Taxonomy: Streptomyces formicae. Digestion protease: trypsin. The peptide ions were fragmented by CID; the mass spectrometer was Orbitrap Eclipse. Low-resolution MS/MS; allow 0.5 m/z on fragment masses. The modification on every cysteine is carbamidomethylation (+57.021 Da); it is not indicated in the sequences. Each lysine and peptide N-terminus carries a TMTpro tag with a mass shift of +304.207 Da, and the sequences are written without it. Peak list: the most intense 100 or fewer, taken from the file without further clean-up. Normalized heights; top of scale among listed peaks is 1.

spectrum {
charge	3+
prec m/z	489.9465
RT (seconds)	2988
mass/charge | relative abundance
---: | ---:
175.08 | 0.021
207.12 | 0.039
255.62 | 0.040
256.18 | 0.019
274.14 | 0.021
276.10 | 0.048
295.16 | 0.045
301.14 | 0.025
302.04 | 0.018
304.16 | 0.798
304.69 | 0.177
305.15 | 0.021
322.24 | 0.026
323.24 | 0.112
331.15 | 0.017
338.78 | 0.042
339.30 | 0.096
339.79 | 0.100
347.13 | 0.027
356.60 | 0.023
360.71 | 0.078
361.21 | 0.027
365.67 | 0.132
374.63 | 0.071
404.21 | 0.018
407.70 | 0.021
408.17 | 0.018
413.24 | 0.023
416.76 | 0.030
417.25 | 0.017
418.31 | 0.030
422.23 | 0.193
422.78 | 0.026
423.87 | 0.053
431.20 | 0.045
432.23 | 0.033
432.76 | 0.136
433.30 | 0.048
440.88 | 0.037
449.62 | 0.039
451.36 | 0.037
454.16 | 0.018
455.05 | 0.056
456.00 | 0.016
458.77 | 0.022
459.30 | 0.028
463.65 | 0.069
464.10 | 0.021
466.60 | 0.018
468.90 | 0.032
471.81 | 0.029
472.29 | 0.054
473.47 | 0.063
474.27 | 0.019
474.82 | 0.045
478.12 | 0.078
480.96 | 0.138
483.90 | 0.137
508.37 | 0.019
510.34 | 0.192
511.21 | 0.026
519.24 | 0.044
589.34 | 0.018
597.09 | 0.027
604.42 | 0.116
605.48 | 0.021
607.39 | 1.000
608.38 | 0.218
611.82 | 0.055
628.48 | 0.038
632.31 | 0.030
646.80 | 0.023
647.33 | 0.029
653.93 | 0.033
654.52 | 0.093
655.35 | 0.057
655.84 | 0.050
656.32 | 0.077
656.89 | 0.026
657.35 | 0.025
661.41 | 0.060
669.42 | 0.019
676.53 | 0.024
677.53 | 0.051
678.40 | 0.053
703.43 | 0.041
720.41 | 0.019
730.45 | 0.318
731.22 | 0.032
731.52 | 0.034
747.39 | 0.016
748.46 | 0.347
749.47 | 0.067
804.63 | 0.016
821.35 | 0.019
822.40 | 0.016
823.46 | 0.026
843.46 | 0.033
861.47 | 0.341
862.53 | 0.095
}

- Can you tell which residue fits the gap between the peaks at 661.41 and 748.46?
  Observed 87.05, residue mass 87.03, matched to serine (S).

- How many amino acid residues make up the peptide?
  11 residues.

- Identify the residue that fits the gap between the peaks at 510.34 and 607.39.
  With a residue mass of 97.05, proline (P) matches the gap of 97.05.

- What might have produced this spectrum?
  IADGSLPPHTR
Probability correct: 99%

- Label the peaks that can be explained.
  175.08 y1; 413.24 y3; 510.34 y4; 607.39 y5; 304.16 y5++; 432.76 y8++; 418.31 b1; 604.42 b3; 661.41 b4; 748.46 b5; 861.47 b6; 730.45 b5-H2O; 365.67 b5-H2O++; 422.23 b6-H2O++; 483.90 p-H2O+++; 511.21 y4 M+1; 605.48 b3 M+1; 608.38 y5 M+1; 749.47 b5 M+1; 862.53 b6 M+1

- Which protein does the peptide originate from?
  Transcriptional regulator, GntR family (KY5_5188, A0A291QFB4), residues 20 to 30.